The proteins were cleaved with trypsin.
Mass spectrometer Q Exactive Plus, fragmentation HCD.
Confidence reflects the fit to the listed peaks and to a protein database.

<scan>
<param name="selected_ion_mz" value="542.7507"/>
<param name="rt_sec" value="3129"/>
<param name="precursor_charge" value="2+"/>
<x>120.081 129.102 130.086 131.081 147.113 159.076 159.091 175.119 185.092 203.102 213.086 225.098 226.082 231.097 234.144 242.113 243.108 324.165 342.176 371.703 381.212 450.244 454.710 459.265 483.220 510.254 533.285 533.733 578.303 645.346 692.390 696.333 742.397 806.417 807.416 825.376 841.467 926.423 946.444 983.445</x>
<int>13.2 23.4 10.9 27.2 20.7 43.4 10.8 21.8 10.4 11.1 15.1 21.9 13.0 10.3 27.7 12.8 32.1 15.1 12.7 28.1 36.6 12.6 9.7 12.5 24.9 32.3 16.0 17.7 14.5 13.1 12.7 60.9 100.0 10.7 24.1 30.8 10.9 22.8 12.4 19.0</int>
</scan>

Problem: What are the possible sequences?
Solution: TGTEWEFSK - 99%

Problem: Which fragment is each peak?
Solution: [(120.081, "imm(F)"), (129.102, "y1-H2O"), (130.086, "y1-NH3"), (131.081, "a2"), (147.113, "y1"), (159.076, "b2"), (159.091, "imm(W)"), (203.102, "internal TE-CO"), (213.086, "internal TE-H2O"), (231.097, "internal TE"), (234.144, "y2"), (242.113, "b3-H2O"), (381.212, "y3"), (454.710, "y7-H2O(2+)"), (483.220, "y8-H2O(2+)"), (510.254, "y4"), (696.333, "y5"), (825.376, "y6"), (926.423, "y7"), (983.445, "y8")]
Probable co-eluting peptide: QNVPWVQGR, charge 2, m/z 542.29; its peaks: y1 175.119, b2 243.108, b3 342.176, y4 459.265, y5 645.346, y6 742.397, y7 841.467